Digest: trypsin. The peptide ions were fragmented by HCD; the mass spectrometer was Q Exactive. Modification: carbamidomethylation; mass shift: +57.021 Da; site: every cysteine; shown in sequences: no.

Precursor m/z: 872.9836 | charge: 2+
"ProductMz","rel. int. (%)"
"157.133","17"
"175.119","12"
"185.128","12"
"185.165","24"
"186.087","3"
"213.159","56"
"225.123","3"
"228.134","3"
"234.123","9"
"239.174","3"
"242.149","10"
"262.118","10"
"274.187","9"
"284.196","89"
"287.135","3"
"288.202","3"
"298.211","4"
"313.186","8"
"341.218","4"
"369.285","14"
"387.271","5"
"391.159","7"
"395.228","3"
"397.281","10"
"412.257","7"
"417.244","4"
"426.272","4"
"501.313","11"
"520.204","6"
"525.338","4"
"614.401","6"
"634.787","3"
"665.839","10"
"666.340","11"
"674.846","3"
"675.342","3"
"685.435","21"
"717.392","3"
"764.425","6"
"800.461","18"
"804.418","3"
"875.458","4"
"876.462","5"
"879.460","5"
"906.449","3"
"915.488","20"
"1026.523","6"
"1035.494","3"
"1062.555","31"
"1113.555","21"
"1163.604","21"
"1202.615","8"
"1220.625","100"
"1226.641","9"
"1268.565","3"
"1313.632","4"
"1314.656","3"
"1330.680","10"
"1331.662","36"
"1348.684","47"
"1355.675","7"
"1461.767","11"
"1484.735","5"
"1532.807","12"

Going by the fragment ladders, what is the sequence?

Precursor (2+) at m/z 872.9836: neutral mass 1743.953 Da.

y series (read from the C-terminus; start 19.018, water plus a proton):
y1 175.119: +156.101 = R
y2 274.187: +99.068 = V
y3 387.271: +113.084 = L/I
y4 501.313: +114.042 = N
y5 614.401: +113.088 = L/I
y6 685.435: +71.034 = A
y7 800.461: +115.026 = D
y8 915.488: +115.027 = D
y9 1062.555: +147.067 = F
y10 1163.604: +101.049 = T
y11 1220.625: +57.021 = G
y12 1348.684: +128.059 = Q
y13 1461.767: +113.083 = L/I
y14 1532.807: +71.040 = A
Gap between the last y ion and the whole peptide (MH+): 212.15 = a gap, perhaps L/I + V

Reading from the N-terminal end, the b series starts at a proton (1.007):
b2 213.159: +212.152 = a gap, perhaps L/I + V
b3 284.196: +71.037 = A
b4 397.281: +113.085 = L/I
b5 525.338: +128.057 = Q

Reading, N- to C-terminus: <gap 212.152>ALQGTFDDALNLVR (unresolved stretches are given as masses). I and L are not distinguished.

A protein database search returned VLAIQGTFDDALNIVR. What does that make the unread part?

Gap 212.152 -> VL (212.152)
Calculated mass 1743.952 Da; observed 1743.953 Da.

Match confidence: 0.99
Ions assigned: internal-LA-CO at 157.133, y1 at 175.119, internal-LA at 185.128, a2 at 185.165, internal-QG at 186.087, b2 at 213.159, internal-LN at 228.134, internal-IQ at 242.149, y2 at 274.187, b3 at 284.196, internal-QGT at 287.135, internal-LAI at 298.211, internal-AIQ at 313.186, internal-LNI at 341.218, a4 at 369.285, y3 at 387.271, b4 at 397.281, internal-ALNI at 412.257, internal-LAIQ at 426.272, y4 at 501.313, b5 at 525.338, y5 at 614.401, y12-H2O^2+ at 665.839, y12-H2O^2+ isotope at 666.340, y12^2+ at 674.846, y12^2+ isotope at 675.342, y6 at 685.435, y7 at 800.461, y8 at 915.488, y9 at 1062.555, b11-H2O at 1113.555, y10 at 1163.604, y11-H2O at 1202.615, y11 at 1220.625, b12-H2O at 1226.641, y12-H2O at 1330.680, y12-NH3 at 1331.662, y12 at 1348.684, y13 at 1461.767, y14 at 1532.807
Looks chimeric with: NFEEISFDYAILER (2+, m/z 873.42): b2 at 262.118, b3 at 391.159, y3 at 417.244, b4 at 520.204, y6 at 764.425, y7 at 879.460, y8 at 1026.523, y11 at 1355.675